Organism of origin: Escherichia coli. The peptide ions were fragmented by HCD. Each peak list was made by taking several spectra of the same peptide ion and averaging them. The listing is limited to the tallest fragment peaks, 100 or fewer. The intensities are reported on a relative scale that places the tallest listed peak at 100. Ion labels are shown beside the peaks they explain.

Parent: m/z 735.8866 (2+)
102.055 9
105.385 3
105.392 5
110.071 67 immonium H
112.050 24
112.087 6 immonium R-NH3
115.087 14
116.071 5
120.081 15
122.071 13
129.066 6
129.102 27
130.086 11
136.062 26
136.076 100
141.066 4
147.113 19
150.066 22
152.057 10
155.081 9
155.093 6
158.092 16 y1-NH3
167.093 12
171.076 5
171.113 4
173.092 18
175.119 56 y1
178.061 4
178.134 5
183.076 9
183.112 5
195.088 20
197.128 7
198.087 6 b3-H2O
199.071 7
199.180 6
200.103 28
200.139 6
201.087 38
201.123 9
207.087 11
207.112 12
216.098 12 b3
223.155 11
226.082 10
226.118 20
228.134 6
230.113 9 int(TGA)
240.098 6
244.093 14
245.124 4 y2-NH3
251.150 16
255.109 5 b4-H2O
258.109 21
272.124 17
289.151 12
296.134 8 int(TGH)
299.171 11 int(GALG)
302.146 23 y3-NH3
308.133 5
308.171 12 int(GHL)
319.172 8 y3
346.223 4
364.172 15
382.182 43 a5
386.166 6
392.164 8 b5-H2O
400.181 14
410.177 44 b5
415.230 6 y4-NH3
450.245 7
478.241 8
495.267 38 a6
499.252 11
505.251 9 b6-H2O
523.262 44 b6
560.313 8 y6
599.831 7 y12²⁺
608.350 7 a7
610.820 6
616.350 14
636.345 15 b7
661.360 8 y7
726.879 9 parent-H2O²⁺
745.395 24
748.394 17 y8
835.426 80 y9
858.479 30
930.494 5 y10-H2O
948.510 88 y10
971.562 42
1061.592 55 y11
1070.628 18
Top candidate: GGTGHLISSTGALGSR
Posterior probability: 99%
Modified residues: none | Elemental formula: C60H103N21O22 | Matched intensity: 46% | Backbone bonds with an ion: 10 of 15 | Order not shown by the fragments: G1-T3, G11-L13, G14-S15